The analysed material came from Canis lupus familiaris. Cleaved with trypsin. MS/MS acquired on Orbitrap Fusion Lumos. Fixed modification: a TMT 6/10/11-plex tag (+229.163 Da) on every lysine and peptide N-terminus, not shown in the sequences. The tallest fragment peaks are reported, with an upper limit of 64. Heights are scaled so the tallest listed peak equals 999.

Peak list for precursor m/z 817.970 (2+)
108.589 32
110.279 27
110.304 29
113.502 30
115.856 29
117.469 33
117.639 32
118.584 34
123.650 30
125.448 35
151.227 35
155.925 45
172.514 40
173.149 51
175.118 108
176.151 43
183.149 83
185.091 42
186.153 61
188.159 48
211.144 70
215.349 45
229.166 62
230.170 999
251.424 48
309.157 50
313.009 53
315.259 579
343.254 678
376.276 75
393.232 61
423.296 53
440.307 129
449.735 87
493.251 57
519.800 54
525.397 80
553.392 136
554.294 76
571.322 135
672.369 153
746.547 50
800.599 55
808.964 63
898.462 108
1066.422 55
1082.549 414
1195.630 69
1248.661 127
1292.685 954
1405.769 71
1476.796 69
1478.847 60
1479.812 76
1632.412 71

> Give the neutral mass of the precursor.
M = (m/z − 1.00728) × 2 = 1633.925 Da.

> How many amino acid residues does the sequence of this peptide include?
Residues: 13.

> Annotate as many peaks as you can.
175.118 = y1, 183.149 = PL-CO internal, 185.091 = PS internal, 211.144 = PL internal, 230.170 = cleaved tag, 315.259 = a1, 343.254 = b1, 440.307 = b2, 449.735 = y8++, 493.251 = y9++, 525.397 = a3, 553.392 = b3, 554.294 = y5-NH3, 571.322 = y5, 672.369 = y6, 808.964 = precursor-H2O++, 898.462 = y8, 1082.549 = y10, 1195.630 = y11, 1292.685 = y12

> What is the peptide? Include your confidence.
LPLPSPETPGLER
Estimated confidence: 99%

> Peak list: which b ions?
b1, b2 and b3.

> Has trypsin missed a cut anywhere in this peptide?
Count: 0.

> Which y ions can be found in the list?
y1, y5, y6, y8, y9, y10, y11 and y12.

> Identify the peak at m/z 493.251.
The annotation at m/z 493.251 is y9++, which stands for the last 9 residues (SPETPGLER), charge 2+.